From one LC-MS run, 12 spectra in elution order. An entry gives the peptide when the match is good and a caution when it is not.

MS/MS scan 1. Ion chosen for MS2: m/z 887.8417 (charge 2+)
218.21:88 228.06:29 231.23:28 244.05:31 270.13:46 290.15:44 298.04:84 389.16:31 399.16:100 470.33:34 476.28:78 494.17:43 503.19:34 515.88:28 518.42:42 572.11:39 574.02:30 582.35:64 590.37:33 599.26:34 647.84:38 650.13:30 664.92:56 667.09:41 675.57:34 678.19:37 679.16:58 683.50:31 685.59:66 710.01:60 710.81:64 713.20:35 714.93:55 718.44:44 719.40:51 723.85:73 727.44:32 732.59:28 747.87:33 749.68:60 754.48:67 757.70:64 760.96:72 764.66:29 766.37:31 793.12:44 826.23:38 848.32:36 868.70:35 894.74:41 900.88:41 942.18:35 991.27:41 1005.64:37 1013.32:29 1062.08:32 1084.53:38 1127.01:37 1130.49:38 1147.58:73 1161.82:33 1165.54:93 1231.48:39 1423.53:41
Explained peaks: 399.16 b3, 1165.54 y12-H3PO4, 218.21 y2, 298.04 b2, 476.28 y5, 270.13 a2, 793.12 y8, 494.17 b4-H2O, 678.19 y7, 599.26 b5, 389.16 y4, 766.37 b6, 650.13 b11²⁺
Peptide matches:
  HC(cam)TISS(ph)DTDSDSGNAK, likely
  HC(cam)TIS(ph)SDTDSDSGNAK, long shot

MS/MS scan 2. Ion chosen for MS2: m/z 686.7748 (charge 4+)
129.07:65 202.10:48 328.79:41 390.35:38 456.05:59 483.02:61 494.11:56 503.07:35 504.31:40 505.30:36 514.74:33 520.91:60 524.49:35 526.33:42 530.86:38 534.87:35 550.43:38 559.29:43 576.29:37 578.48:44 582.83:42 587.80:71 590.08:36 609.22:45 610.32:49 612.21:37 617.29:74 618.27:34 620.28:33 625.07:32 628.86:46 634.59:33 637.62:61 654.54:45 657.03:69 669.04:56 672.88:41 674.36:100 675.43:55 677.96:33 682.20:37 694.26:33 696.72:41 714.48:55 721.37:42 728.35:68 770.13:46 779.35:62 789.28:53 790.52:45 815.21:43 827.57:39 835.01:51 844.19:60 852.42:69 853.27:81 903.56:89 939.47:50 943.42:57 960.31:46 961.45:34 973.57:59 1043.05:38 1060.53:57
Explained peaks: 674.36 y7, 903.56 y9, 617.29 y6, 129.07 a1 or y1-H2O, 675.43 y7+i, 714.48 b12²⁺, 789.28 y8, 960.31 y10, 682.20 b5, 961.45 y10+i, 618.27 y6+i
Peptide matches:
  RKS(ph)DDDDDGNDNEEVGNDGPTANSK, likely
  RKSDDDDDGNDNEEVGNDGPTANS(ph)K, long shot

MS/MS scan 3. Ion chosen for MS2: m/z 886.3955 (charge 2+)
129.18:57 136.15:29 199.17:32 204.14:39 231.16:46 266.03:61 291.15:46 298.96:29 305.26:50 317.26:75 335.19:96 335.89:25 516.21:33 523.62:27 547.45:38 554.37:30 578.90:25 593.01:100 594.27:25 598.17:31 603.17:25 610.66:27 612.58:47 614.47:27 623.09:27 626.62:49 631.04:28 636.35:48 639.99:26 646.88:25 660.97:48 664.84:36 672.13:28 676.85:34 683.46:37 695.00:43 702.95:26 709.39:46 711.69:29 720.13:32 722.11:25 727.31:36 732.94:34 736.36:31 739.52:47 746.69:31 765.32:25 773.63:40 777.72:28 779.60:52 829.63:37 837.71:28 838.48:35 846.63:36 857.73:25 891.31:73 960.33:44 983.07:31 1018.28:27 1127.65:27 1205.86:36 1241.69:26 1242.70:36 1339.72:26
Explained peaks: 335.19 b3-H3PO4, 317.26 y3, 891.31 y9, 266.03 b2, 960.33 y10-H3PO4 or b8-H2O, 204.14 y2, 1242.70 y12, 837.71 p-H3PO4²⁺, 1241.69 y13-H3PO4, 1339.72 y13, 603.17 y6-NH3
Peptide matches:
  KHS(ph)PPSS(ph)PSSTTTLGK, toss-up
  KHS(ph)PPSSPSSTTT(ph)LGK, long shot
  KHS(ph)PPS(ph)SPSSTTTLGK, long shot

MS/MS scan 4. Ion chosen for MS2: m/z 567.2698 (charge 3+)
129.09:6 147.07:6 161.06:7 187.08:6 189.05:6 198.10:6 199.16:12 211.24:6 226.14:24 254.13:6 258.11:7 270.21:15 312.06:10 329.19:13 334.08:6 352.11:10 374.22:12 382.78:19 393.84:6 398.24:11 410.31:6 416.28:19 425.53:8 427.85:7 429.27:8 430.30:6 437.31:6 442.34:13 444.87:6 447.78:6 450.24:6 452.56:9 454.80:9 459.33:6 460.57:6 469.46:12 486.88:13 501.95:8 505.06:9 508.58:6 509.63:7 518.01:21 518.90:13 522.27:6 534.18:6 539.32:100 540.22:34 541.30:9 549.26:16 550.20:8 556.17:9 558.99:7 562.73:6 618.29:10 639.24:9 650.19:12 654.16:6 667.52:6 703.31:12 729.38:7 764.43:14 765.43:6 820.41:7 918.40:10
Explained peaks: 539.32 y5, 540.22 y5+i, 270.21 y5²⁺, 764.43 y7, 442.34 y4, 329.19 y3, 918.40 b9-H2O, 352.11 b3-H2O, 161.06 a2, 254.13 y2-H2O, 667.52 y6, 765.43 y7+i, 522.27 y5-NH3, 189.05 b2
Peptide matches:
  STT(ph)PSHSGTPQPLGPR, toss-up
  STTPSHSGT(ph)PQPLGPR, long shot
  STTPS(ph)HSGTPQPLGPR, long shot
  STTPSHS(ph)GTPQPLGPR, long shot

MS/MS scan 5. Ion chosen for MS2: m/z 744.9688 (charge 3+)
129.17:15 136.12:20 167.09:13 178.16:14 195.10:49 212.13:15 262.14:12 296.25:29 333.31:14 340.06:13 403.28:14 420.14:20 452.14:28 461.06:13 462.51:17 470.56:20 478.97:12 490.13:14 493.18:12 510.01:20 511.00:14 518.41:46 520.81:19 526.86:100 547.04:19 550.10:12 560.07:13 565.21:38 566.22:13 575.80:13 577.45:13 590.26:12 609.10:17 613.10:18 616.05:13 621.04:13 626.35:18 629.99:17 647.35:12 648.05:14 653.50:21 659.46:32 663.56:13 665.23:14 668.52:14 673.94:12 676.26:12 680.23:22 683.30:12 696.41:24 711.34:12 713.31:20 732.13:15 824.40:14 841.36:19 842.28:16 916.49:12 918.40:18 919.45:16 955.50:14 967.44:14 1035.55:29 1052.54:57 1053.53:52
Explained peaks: 526.86 y9²⁺, 1052.54 y9, 195.10 b2, 565.21 b6-H3PO4, 296.25 b3, 452.14 b5-H3PO4 or y4-H2O, 136.12 Imm-Y, 713.31 y6, 841.36 y7, 333.31 y3, 955.50 y8, 824.40 y7-NH3, 167.09 a2 or y3²⁺, 566.22 b6-H3PO4+i, 577.45 y10²⁺, 550.10 b5, 262.14 y2
Peptide matches:
  GHTSS(ph)IS(ph)SYTPNQNEHASR, long shot
  GHTSS(ph)ISS(ph)YTPNQNEHASR, long shot
  GHTSS(ph)ISSYT(ph)PNQNEHASR, long shot
  GHTS(ph)SISS(ph)YTPNQNEHASR, long shot

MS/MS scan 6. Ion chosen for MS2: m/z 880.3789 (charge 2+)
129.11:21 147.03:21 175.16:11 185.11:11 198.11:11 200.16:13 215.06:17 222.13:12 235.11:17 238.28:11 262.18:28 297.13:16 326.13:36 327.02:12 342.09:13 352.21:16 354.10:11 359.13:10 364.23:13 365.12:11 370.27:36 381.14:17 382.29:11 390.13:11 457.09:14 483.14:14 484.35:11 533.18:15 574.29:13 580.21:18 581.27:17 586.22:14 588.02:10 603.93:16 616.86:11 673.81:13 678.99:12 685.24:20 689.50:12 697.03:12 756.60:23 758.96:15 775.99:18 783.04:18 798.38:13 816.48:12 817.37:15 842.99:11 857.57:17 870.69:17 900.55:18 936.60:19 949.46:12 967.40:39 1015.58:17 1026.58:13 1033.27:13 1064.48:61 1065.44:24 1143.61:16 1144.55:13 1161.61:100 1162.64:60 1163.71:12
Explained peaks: 1161.61 y10, 1064.48 y9, 1162.64 y10+i, 967.40 y8, 370.27 b4-H3PO4, 262.18 y2, 1065.44 y9+i, 147.03 y1, 129.11 y1-H2O, 949.46 y8-H2O, 359.13 y3-H2O
Peptide matches:
  T(ph)SAQMPPPHENIDDK, likely
  TS(ph)AQMPPPHENIDDK, long shot

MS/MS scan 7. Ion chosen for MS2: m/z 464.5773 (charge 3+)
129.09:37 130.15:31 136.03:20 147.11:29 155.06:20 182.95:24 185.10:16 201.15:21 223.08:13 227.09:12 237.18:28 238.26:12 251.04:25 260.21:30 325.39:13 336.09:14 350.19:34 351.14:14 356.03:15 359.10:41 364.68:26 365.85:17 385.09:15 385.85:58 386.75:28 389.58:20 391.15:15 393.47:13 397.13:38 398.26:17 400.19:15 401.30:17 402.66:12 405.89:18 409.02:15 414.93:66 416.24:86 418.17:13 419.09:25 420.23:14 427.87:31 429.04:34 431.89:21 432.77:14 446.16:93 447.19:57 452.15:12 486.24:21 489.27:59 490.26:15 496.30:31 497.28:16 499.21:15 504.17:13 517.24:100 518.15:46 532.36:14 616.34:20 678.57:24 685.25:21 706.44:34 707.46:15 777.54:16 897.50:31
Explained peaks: 517.24 b5 or y9²⁺, 446.16 b4, 416.24 b11³⁺, 489.27 b9-H2O²⁺ or a5, 359.10 b3, 397.13 y3, 129.09 a1 or y1-H2O, 897.50 b9-H3PO4, 496.30 y4, 260.21 y2, 147.11 y1, 431.89 p-H3PO4³⁺, 685.25 b7-H3PO4, 616.34 b6, 499.21 b5-H2O, 418.17 a4, 227.09 b2-NH3
Peptide matches:
  RSDSAVS(ph)IVHLK, near certain
Formula: C56H99N18O21P | Bonds covered: 7 of 11

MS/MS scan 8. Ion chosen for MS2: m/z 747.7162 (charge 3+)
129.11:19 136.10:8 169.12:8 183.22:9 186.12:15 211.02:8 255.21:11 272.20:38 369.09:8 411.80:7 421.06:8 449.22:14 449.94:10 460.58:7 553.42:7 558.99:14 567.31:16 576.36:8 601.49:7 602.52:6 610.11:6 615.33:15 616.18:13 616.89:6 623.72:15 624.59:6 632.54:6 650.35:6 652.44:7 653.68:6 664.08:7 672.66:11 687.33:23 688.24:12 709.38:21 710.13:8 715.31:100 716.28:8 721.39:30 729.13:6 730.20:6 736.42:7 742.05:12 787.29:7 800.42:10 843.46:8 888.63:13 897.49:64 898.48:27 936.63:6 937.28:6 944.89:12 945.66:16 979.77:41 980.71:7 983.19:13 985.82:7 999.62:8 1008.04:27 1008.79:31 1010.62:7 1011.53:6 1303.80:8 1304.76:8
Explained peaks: 715.31 p-H3PO4³⁺, 897.49 y8, 979.77 y18-H3PO4²⁺, 272.20 y2, 721.39 b13²⁺ or y13-H2O²⁺, 1008.04 y19-H3PO4²⁺, 898.48 y8+i, 687.33 y6, 623.72 b12-H3PO4²⁺, 186.12 b2, 688.24 y6+i, 944.89 y17²⁺, 742.05 p-H2O³⁺, 255.21 b3-H3PO4 or y2-NH3, 800.42 y7, 369.09 b4-H3PO4, 1304.76 y12+i, 1303.80 y12, 169.12 b2-NH3, 421.06 b8-H3PO4²⁺, 1010.62 y9, 652.44 y12²⁺, 985.82 b18²⁺, 650.35 b6-H2O, 729.13 b14-H3PO4²⁺
Peptide matches:
  KGS(ph)NNSNRPPVIPLGTQEPR, very likely
  KGSNNS(ph)NRPPVIPLGTQEPR, long shot
Formula: C91H154N31O33P | Bonds covered: 8 of 19

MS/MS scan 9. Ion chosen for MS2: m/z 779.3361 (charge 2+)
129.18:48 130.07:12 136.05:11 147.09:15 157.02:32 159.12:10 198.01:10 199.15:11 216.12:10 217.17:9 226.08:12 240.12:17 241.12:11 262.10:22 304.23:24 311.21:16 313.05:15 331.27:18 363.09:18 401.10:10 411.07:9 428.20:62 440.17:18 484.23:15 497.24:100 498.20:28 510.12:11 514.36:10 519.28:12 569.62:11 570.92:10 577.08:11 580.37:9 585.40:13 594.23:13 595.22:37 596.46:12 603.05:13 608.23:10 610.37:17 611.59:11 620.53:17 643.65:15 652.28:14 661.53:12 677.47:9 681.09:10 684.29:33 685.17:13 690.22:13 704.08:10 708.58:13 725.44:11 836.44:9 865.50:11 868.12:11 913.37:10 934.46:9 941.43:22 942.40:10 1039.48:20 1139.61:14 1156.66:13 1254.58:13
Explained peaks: 497.24 y5-H3PO4, 428.20 y8-H3PO4²⁺, 129.18 a2, 595.22 y5, 157.02 b2, 498.20 y4, 304.23 b3, 941.43 y9-H3PO4, 1039.48 y9, 331.27 y3, 610.37 y6-H3PO4, 147.09 y1, 1254.58 y11, 519.28 b5, 725.44 y7-H3PO4, 401.10 b4-NH3, 216.12 y2-H2O, 570.92 y10²⁺, 942.40 y9-H3PO4+i
Peptide matches:
  GVM(ox)NTSEDLPS(ph)PSK, very likely
  GVM(ox)NTSEDLPSPS(ph)K, long shot
Formula: C60H101N16O28PS | Bonds covered: 8 of 13

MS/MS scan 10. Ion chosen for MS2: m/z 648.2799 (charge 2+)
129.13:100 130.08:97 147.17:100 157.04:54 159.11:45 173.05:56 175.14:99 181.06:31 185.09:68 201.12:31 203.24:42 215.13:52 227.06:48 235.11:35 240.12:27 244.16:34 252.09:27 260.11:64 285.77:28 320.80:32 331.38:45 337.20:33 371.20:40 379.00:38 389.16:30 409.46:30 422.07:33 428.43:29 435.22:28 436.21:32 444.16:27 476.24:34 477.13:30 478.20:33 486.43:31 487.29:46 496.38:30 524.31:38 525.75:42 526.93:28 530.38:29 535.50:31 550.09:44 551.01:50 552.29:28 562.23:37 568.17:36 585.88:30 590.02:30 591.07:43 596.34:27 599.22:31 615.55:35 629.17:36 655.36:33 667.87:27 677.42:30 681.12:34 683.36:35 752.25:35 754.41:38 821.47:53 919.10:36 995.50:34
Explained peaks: 129.13 y1-H2O, 147.17 y1, 175.14 a2, 185.09 b2-H2O, 260.11 y2, 821.47 y7-H3PO4, 203.24 b2, 752.25 y6, 995.50 y9-H3PO4, 476.24 y4, 599.22 p-H3PO4²⁺, 389.16 y3
Peptide matches:
  TTSSS(ph)FESEIK, toss-up
  TTSS(ph)SFESEIK, long shot
  TTS(ph)SSFESEIK, long shot

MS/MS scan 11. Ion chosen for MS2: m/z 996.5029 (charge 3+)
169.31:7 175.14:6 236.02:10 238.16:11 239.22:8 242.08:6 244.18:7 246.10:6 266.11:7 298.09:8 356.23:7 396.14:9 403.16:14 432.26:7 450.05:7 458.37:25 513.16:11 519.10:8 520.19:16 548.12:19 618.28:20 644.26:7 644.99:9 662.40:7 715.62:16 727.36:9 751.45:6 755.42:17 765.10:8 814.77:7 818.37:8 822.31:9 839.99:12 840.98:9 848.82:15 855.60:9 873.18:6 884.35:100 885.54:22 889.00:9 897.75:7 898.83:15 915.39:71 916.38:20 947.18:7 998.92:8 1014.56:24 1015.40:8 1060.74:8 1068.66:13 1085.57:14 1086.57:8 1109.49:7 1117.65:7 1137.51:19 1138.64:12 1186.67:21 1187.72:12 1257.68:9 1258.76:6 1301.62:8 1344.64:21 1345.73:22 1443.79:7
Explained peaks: 884.35 b7, 915.39 y8, 458.37 y8²⁺, 1014.56 y9, 885.54 b7+i, 1345.73 y13+i, 1344.64 y13, 1186.67 y11, 618.28 y5, 916.38 y8+i, 1137.51 b10-H3PO4, 755.42 b6, 403.16 y3, 1085.57 y10, 1187.72 y11+i, 1138.64 b10-H3PO4+i, 1257.68 y12, 727.36 a6, 822.31 b14²⁺, 1086.57 y10+i, 1015.40 y9+i, 818.37 y7, 1443.79 y14, 266.11 y4²⁺, 175.14 y1, 1258.76 y12+i
Peptide matches:
  RNEQNLEPSS(ph)PVLVSATAVPAESKPMR, very likely
  RNEQNLEPS(ph)SPVLVSATAVPAESKPMR, long shot
Formula: C123H208N37O45PS | Bonds covered: 14 of 26

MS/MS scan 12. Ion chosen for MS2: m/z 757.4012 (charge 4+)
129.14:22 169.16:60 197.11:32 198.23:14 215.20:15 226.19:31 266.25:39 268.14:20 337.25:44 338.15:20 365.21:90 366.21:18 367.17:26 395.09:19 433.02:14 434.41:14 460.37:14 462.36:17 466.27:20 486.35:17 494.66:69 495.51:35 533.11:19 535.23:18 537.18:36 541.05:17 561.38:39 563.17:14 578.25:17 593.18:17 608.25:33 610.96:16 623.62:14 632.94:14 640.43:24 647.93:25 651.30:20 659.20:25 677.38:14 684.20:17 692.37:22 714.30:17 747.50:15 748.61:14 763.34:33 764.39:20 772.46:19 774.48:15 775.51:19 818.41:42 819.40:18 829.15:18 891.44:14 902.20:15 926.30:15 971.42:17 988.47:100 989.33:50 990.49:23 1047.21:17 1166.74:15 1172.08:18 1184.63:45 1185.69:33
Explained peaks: 988.47 y9, 365.21 b4, 494.66 y9²⁺, 169.16 b2, 989.33 y9+i, 1184.63 y11, 818.41 b9, 266.25 b3, 537.18 b6, 608.25 b7, 1185.69 y11+i, 763.34 y7, 129.14 y1-H2O, 692.37 y6, 764.39 y7+i, 466.27 b5, 366.21 b4+i, 819.40 b9+i, 578.25 y5, 971.42 y9-NH3 or b21-H3PO4²⁺, 891.44 y8
Peptide matches:
  APPVTAAPLPSVT(ph)PVPPAVPVPQANTSNEK, likely
  APPVTAAPLPS(ph)VTPVPPAVPVPQANTSNEK, long shot

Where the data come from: In terms of species, the sample is from Saccharomyces cerevisiae. Proteins reduced/alkylated (TCEP, iodoacetamide), digested with LysC then trypsin, C18 desalted, phosphopeptides enriched with Ti(IV)-IMAC (flow-through kept for total protein); label-free LC-MS/MS on Orbitrap Fusion Lumos. Digestion of the proteins employed trypsin. The spectra were recorded on Orbitrap Fusion Lumos. The fragment scans are low resolution (about ±0.5 m/z).